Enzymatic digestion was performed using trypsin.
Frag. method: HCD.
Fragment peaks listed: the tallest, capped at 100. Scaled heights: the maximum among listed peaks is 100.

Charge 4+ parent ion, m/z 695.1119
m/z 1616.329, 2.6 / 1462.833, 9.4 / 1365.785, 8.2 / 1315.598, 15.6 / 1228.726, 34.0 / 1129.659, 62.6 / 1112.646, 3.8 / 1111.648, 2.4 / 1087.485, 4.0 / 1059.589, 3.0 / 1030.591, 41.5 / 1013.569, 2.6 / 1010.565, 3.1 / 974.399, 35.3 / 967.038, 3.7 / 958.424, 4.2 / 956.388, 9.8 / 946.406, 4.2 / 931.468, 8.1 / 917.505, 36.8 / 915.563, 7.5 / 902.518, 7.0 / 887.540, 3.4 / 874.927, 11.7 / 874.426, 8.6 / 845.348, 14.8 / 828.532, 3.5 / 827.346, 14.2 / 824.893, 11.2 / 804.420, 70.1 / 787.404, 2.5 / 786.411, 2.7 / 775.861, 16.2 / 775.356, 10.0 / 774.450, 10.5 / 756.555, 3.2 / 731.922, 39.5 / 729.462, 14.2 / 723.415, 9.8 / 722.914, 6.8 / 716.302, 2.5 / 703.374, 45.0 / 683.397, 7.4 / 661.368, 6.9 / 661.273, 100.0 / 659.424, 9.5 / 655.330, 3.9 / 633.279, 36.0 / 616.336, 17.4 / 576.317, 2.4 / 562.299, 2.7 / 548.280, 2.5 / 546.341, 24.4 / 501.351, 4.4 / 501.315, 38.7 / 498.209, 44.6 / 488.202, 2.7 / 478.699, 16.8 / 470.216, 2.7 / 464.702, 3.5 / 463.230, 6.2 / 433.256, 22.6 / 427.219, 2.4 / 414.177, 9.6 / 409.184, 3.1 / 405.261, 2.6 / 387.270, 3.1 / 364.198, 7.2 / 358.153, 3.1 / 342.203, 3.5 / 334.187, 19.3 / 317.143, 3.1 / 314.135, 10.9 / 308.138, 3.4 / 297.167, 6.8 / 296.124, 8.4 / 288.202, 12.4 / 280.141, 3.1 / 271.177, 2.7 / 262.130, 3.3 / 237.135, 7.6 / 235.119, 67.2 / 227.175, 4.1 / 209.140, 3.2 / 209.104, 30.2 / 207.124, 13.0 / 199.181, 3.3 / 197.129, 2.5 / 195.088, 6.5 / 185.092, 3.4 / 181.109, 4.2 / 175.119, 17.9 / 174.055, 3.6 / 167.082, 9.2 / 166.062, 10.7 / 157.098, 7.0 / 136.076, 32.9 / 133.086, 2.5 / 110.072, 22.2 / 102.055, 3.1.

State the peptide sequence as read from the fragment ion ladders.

Precursor neutral mass is 2776.418 Da (m/z 695.1119, charge state 4+).

y series, C-terminal residue first, counted from water plus a proton (19.018):
y1 175.119: +156.101 = R
y2 288.202: +113.083 = L/I
y3 387.270: +99.068 = V
y4 501.315: +114.045 = N
y5 616.336: +115.021 = D
y6 703.374: +87.038 = S
y7 804.420: +101.046 = T
y8 917.505: +113.085 = L/I
y9 1030.591: +113.086 = L/I
y10 1129.659: +99.068 = V
y11 1228.726: +99.067 = V
y12 1365.785: +137.059 = H
y13 1462.833: +97.048 = P
Spacing between the final y ion and MH+: 1314.59 = a gap, left open

For the b series, read from the N-terminus and start from a proton (1.007):
b2 209.104: +208.097 = maybe A + H; order not shown
b3 280.141: +71.037 = A
b(n) 498.209: +218.068 = maybe A + M(+15.99), or M + S; order not shown
b(n) 661.273: +163.064 = Y
b(n) 974.399: +313.126 = a gap, left open
b(n) 1087.485: +113.086 = L/I
b(n) 1315.598: +228.113 = maybe D + L/I, or E + V, or M + P; order not shown

Combined: {208.097}A{218.068}Y{313.126}L{228.113}PHVVLLTSDNVLR. These steps give only the mass of each gap. L = Leu or Ile.

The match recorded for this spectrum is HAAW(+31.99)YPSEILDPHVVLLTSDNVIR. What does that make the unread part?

HA accounts for the 208.097 gap (calc. 208.096).
W(+31.99) accounts for the 218.068 gap (calc. 218.069).
PSE accounts for the 313.126 gap (calc. 313.127).
LD accounts for the 228.113 gap (calc. 228.111).
The peptide's calculated mass is 2776.418 Da.

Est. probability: 90%
Interpreted peaks: 661.27 -> b5, 804.42 -> y7, 235.12 -> int PH, 1129.66 -> y10, 703.37 -> y6, 498.21 -> b4, 1030.59 -> y9, 731.92 -> y13²⁺, 501.32 -> y4, 917.51 -> y8, 633.28 -> a5, 974.40 -> b8, 1228.73 -> y11, 136.08 -> immonium Y, 209.10 -> b2, 546.34 -> int PHVVL, 433.26 -> int PHVV, 110.07 -> immonium H, 334.19 -> int PHV, 175.12 -> y1, 616.34 -> y5, 478.70 -> b8-H2O²⁺, 775.86 -> b13²⁺+i, 1315.60 -> b11, 827.35 -> b7-H2O, 207.12 -> int PH-CO, 288.20 -> y2, 874.93 -> b15²⁺+i, 824.89 -> b14²⁺, 314.14 -> int PSE, 775.36 -> b13²⁺, 723.42 -> y13-NH3²⁺, 956.39 -> b8-H2O, 414.18 -> b7-H2O²⁺, 659.42 -> int PHVVLL, 1462.83 -> y13, 167.08 -> int PS-H2O, 874.43 -> b15²⁺, 296.12 -> int PSE-H2O, 1365.79 -> y12, 237.14 -> int HV, 683.40 -> y12²⁺, 157.10 -> int PS-CO, 902.52 -> y16²⁺, 722.91 -> y13-H2O²⁺, 463.23 -> int LDPH, 181.11 -> a2, 946.41 -> a8, 227.18 -> int IL, 1087.49 -> b9, 655.33 -> int PSEILD, 967.04 -> y17²⁺, 342.20 -> int ILD, 185.09 -> int PS, 199.18 -> int IL-CO, 262.13 -> b3-H2O, 209.14 -> int HV-CO, 280.14 -> b3, 1010.57 -> y18²⁺, 102.06 -> immonium E, 387.27 -> y3, 271.18 -> y2-NH3, 470.22 -> a4, 786.41 -> y7-H2O, 1013.57 -> y9-NH3, 1111.65 -> y10-H2O, 427.22 -> int PSEI